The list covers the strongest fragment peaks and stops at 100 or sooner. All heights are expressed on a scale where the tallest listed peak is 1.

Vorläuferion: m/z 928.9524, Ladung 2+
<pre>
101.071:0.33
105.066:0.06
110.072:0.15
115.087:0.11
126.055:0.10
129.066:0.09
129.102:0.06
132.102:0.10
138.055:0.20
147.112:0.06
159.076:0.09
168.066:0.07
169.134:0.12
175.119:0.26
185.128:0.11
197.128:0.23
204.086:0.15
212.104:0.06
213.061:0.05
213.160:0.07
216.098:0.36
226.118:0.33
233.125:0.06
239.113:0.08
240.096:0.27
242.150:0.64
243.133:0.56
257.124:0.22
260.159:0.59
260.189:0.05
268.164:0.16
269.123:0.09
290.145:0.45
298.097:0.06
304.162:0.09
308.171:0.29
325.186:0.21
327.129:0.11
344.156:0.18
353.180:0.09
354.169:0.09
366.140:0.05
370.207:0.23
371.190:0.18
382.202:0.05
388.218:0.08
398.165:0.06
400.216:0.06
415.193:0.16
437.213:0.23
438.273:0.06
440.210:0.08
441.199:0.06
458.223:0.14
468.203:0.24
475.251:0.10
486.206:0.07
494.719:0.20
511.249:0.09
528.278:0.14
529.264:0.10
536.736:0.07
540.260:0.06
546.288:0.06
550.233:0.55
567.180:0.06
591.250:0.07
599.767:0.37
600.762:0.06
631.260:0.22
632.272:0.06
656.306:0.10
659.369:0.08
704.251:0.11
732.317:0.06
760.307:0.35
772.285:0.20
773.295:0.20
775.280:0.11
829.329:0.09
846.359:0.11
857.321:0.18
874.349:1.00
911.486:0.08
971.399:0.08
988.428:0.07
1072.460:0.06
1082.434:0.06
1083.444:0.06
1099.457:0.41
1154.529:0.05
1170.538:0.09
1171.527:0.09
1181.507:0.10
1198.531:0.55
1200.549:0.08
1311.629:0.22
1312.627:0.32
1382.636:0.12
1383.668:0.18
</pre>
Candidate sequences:
1. VAHC[+57.0215]YENPQVIASQQL (confidence 0.99)
Modified residues: carbamidomethylation on C4; Molecular formula: C80H125N23O26S; Calculated monoisotopic mass: 1855.8887 Da; Explained intensity: 66%; Bond coverage: 13 of 15; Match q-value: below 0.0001; Neutral mass: 1855.890 Da; Residues the ladder does not order: V1-H3
Peak labels:
  101.071 immonium Q
  110.072 immonium H
  132.102 y1
  159.076 internal-AS
  185.128 internal-IA
  212.104 internal-NP
  213.160 internal-VI
  216.098 internal-SQ
  226.118 internal-PQ
  242.150 y2-18
  243.133 y2-17
  257.124 internal-QQ
  260.159 y2
  298.097 internal-HC[+57.0215]
  308.171 b3
  325.186 internal-PQV
  344.156 internal-SQQ
  370.207 y3-18
  371.190 y3-17
  388.218 y3
  400.216 internal-IASQ
  415.193 internal-ASQQ
  438.273 internal-PQVI
  458.223 y4-17
  468.203 b4
  475.251 y4
  486.206 b8^2
  528.278 y5-18
  529.264 y5-17
  546.288 y5
  550.233 b9^2
  591.250 b10-17^2
  599.767 b10^2
  631.260 b5
  656.306 b11^2
  659.369 y6
  760.307 b6
  846.359 a7
  857.321 b7-17
  874.349 b7
  971.399 b8
  1082.434 b9-17
  1083.444 b9-17+i
  1099.457 b9
  1170.538 a10
  1181.507 b10-17
  1198.531 b10
  1311.629 b11
  1312.627 b11+i
  1382.636 b12

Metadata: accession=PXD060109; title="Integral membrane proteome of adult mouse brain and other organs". The sample originates from Mus musculus. Proteins were cut into peptides with trypsin.